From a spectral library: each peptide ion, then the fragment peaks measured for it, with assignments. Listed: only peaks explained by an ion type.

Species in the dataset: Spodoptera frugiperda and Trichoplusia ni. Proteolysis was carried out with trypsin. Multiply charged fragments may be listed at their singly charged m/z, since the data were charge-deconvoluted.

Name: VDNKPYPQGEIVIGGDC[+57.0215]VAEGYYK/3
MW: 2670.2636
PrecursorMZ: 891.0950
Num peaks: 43
129.102 303 y1-H2O
130.086 115 y1-NH3
133.043 98 immonium C(cam)
136.076 239 immonium Y
147.113 230 y1
185.165 235 internal IV-CO
187.072 108 internal GE
187.108 71 a2
213.160 108 internal IV
215.103 139 b2
226.119 317 internal PQ
233.129 130 internal PY-CO
243.147 85 internal NK
261.124 120 internal PY
300.155 122 internal GEI
310.176 324 y2
329.146 85 b3
412.183 300 internal PQGE
457.242 94 b4
473.240 85 y3
525.269 172 internal PQGEI
530.262 516 y4
624.336 130 internal PQGEIV
641.292 72 y5-H2O
659.304 310 y5
672.298 176 internal PYPQGE
717.357 293 b6
730.341 535 y6
829.409 164 y7
942.468 160 b8
989.441 221 y8
999.493 176 b9
1100.540 146 a10
1104.467 84 y9
1128.532 950 b10
1161.488 314 y10
1213.620 169 a11
1218.510 999 y11
1224.594 89 b11-NH3
1241.618 411 b11
1331.596 465 y12
1340.683 151 b12
1430.656 102 y13
Probability: 0.99

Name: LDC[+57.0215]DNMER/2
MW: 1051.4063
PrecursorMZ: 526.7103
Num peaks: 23
112.087 52 immonium R-NH3
133.043 448 immonium C(cam)
158.092 77 y1-NH3
175.119 648 y1
201.123 393 a2
229.118 219 b2
248.070 38 internal DC[+57.0215]-CO
276.065 155 internal DC[+57.0215]
286.151 42 y2-H2O
287.134 66 y2-NH3
304.161 172 y2
390.108 102 internal C[+57.0215]DN
435.202 157 y3
505.135 44 internal DC[+57.0215]DN
532.218 137 y4-NH3
549.245 741 y4
647.246 62 y5-NH3
664.270 472 y5
807.277 126 y6-NH3
824.301 999 y6
921.321 48 y7-H2O
922.304 81 y7-NH3
939.328 947 y7
Probability: 0.99

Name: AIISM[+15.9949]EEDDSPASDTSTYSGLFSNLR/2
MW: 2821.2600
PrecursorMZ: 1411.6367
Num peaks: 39
136.076 49 immonium Y
157.134 199 a2
175.119 358 y1
185.128 304 b2
201.123 73 internal IS
217.064 51 internal SM[+15.9949]-H2O
227.066 46 internal ED-H2O
235.075 260 internal SM[+15.9949]
245.077 91 internal ED
277.085 136 internal M[+15.9949]E
288.203 169 y2
298.212 113 b3
348.159 56 internal ISM[+15.9949]
364.117 237 internal SM[+15.9949]E
367.235 59 b4-H2O
371.156 66 internal DSPA
374.120 248 internal EED
385.244 52 b4
402.245 160 y3
406.127 88 internal M[+15.9949]EE
477.203 72 internal ISM[+15.9949]E
489.278 508 y4
493.159 153 internal SM[+15.9949]EE
514.268 47 b5-H2O
521.154 64 internal M[+15.9949]EED
636.346 536 y5
749.430 123 y6
806.451 445 y7
893.484 657 y8
1056.547 424 y9
1157.597 288 y10
1244.627 308 y11
1345.676 517 y12
1460.702 220 y13
1547.736 366 y14
1697.816 95 y16-H2O
1715.822 999 y16
1802.855 310 y17
1917.894 92 y18
Probability: 0.99

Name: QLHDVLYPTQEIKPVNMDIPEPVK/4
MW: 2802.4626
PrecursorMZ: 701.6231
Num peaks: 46
110.072 215 immonium H
129.102 683 y1-H2O
130.086 167 y1-NH3
136.076 999 immonium Y
147.113 377 y1
169.133 325 internal PV-CO
171.113 246 internal PT-CO
197.128 249 internal PV
199.108 201 internal PT
227.102 200 internal PE
230.113 111 internal TQ
240.098 90 internal QE-H2O
253.093 130 internal HD
258.108 112 internal QE
311.171 90 internal PVN
324.155 83 internal PEP
343.234 885 y3
352.160 95 internal HDV
359.155 121 internal TQE
379.208 110 b3
423.221 95 internal PEPV
456.207 153 internal PTQE
465.247 150 internal LHDV
476.225 107 b4-H2O
477.210 186 b4-NH3
494.237 117 b4
557.237 155 internal PVNMD
569.331 940 y5
575.293 135 b5-H2O
576.279 256 b5-NH3
593.304 326 b5
678.389 113 a6
682.414 172 y6
688.377 124 b6-H2O
689.364 237 b6-NH3
706.387 475 b6
797.440 111 y7
841.456 106 a7
852.431 110 b7-NH3
869.450 416 b7
928.479 94 y8
1042.525 137 y9
1238.644 551 y11
1366.734 199 y12
1719.900 101 y15-NH3
1837.968 96 y16
Probability: 0.99

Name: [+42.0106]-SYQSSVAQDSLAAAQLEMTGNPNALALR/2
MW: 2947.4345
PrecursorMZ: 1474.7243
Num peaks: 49
136.076 210 immonium Y
175.119 312 y1
198.088 36 internal QS-H2O
200.103 37 internal AQ
216.098 49 internal QS
244.093 33 internal QD
275.103 304 b2-H2O
283.140 38 internal PNA
288.203 193 y2
292.129 415 internal YQ
293.113 75 b2
315.130 52 internal AQD
359.240 326 y3
379.160 52 internal YQS
387.188 34 internal DSLA
403.161 127 b3-H2O
421.172 570 b3
472.324 143 y4
480.209 44 a4
490.191 178 b4-H2O
508.204 429 b4
543.361 106 y5
577.225 392 b5-H2O
595.234 61 b5
676.293 879 b6-H2O
694.304 130 b6
737.436 38 y7-NH3
747.331 42 b7-H2O
754.458 999 y7
765.341 197 b7
868.500 165 y8
925.521 453 y9
1026.569 340 y10
1077.445 35 b10-H2O
1095.458 47 b10
1157.610 419 y11
1279.577 42 b12
1286.651 405 y12
1399.736 358 y13
1509.778 94 y14-H2O
1527.794 268 y14
1598.829 488 y15
1669.865 461 y16
1740.904 378 y17
1853.980 37 y18
1941.036 55 y19
2056.037 103 y20
2184.121 48 y21
2255.149 122 y22
Probability: 0.99